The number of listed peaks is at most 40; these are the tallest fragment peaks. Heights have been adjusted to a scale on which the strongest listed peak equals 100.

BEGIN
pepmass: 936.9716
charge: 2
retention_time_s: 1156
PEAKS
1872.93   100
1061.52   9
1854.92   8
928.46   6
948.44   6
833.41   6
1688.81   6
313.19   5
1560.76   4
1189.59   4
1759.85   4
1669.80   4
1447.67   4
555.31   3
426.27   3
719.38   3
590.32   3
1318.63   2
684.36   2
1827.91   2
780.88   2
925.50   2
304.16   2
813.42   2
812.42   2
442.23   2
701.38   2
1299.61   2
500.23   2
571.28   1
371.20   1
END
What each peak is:
1872.93  precursor
1061.52  y8
928.46  precursor-NH3^2
948.44  y7
833.41  y6
1688.81  y13
313.19  b3
1560.76  y12
1189.59  y9
1759.85  y14
1447.67  y11
555.31  b5
426.27  b4
590.32  y4
1318.63  y10
684.36  b6
780.88  y12^2
925.50  b8
304.16  y2
813.42  b7 13C
812.42  b7
442.23  int AQLE
500.23  int QLEE
Ranking:
1. IAQLEEQLDNETK[Carbamidomethyl]ER, 65%
2. something else, 35%
Precursor neutral mass: 1871.929 Da

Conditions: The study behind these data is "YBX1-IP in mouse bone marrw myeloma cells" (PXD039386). organism=Mus musculus. Experimental condition: material: bone marrow myeloma cells; treatment: immunoprecipitation with anti-YBX1 antibody; extract: YBX1 immunoprecipitate, in-gel trypsin digest. Digested with trypsin. These are CID spectra acquired on Q Exactive HF.